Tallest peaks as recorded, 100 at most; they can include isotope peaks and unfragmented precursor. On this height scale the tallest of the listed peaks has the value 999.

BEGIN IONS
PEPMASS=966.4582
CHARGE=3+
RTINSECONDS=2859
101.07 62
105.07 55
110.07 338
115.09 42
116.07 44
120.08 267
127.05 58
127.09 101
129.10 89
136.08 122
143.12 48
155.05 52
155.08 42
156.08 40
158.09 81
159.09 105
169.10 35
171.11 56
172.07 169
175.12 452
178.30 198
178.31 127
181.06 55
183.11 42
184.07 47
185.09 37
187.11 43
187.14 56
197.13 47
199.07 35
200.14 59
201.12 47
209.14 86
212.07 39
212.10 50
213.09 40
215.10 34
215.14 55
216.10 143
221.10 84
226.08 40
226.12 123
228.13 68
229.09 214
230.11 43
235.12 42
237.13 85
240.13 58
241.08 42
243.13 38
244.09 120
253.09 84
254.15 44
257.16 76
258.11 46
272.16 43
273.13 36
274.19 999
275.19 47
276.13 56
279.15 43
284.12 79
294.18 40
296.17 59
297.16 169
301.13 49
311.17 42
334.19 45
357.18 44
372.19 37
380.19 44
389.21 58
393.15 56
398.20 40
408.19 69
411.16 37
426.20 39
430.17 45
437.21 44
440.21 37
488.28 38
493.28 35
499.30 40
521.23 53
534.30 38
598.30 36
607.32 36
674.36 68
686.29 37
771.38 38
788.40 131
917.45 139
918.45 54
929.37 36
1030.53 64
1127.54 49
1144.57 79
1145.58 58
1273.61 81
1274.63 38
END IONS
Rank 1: GNGLTLM[Oxidation]HVHDGTFQENIENWVDVR (confident, 99%)
Calculated mass: 2896.3562 Da | Mass error: -1.2 ppm | Protein: Basement membrane-specific heparan sulfate proteoglycan core protein-like (O3P69_003489, A0AAW0UHW4) | Species: Scylla paramamosain | Measured neutral mass: 2896.353 Da | Order taken from the database: G1-N2, L4-Q15
Fragment annotation: {"175.12": "y1", "274.19": "y2", "389.21": "y3", "488.28": "y4", "674.36": "y5", "788.40": "y6", "917.45": "y7", "1030.53": "y8", "1144.57": "y9", "1273.61": "y10", "172.07": "b2", "229.09": "b3", "158.09": "y1-NH3", "257.16": "y2-NH3", "372.19": "y3-NH3", "771.38": "y6-NH3", "1127.54": "y9-NH3", "155.05": "b2-NH3", "212.07": "b3-NH3", "426.20": "b5-NH3", "143.12": "internal-GL-CO", "171.11": "internal-GL", "187.11": "internal-VD-CO", "187.14": "internal-LT-CO", "197.13": "internal-LT-H2O", "200.14": "internal-NI-CO", "209.14": "internal-HV-CO", "215.10": "internal-VD", "215.14": "internal-LT", "216.10": "internal-EN-CO", "226.08": "internal-EN-H2O", "228.13": "internal-NI", "230.11": "internal-QE-CO", "237.13": "internal-HV", "243.13": "internal-IE", "244.09": "internal-EN", "253.09": "internal-HD", "254.15": "internal-GLT-H2O", "258.11": "internal-QE", "272.16": "internal-GLT", "273.13": "internal-NW-CO", "276.13": "internal-FQ", "301.13": "internal-NW", "357.18": "internal-ENI", "411.16": "internal-HDGT", "430.17": "internal-ENW", "101.07": "imm Q", "110.07": "imm H", "120.08": "imm F", "159.09": "imm W", "275.19": "y2 13C", "918.45": "y7 13C", "1145.58": "y9 13C"}

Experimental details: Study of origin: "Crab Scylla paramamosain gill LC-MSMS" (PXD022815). The sample was obtained from Scylla paramamosain. The protein sample was treated with trypsin for digestion. Precursors were fragmented using HCD; instrument: Orbitrap Fusion Lumos.